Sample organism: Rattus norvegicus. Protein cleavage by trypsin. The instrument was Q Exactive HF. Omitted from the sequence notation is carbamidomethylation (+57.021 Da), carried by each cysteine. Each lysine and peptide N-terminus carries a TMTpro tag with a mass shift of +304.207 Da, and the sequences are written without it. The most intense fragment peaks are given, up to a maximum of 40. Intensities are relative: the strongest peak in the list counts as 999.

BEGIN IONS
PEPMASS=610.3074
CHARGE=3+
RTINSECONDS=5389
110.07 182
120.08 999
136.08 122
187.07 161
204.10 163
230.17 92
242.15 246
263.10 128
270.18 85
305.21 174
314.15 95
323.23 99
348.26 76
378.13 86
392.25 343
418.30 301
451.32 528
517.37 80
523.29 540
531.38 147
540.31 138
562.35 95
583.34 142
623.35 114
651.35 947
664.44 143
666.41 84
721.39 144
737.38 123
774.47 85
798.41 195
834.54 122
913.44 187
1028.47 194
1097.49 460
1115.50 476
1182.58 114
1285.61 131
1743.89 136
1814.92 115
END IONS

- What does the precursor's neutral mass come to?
  The neutral mass is 1827.900 Da, from (m/z − 1.00728) × 3.

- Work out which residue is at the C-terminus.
  Asparagine (N).

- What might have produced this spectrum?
    SMQFDDSIGVLQAN (confident, 99%)

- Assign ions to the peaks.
  F immonium (120.08) | y(2)-NH3 (187.07) | y(2) (204.10) | internal-LQ (242.15) | internal-FD (263.10) | internal-IGV (270.18) | tag ion (305.21) | y(3)-H2O (314.15) | internal-FDD (378.13) | b(1) (392.25) | b(2) (523.29) | a(3) (623.35) | b(3) (651.35) | b(4) (798.41) | b(5) (913.44) | b(6) (1028.47) | b(7)-H2O (1097.49) | b(7) (1115.50) | b(9) (1285.61)

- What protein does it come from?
  Calcium-activated potassium channel subunit alpha-1 (Kcnma1, Q62976), residues 899 to 912.

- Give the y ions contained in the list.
  y2.

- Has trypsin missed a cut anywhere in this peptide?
  No.

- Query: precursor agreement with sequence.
  The expected m/z is 610.3072, making the error +0.3 ppm.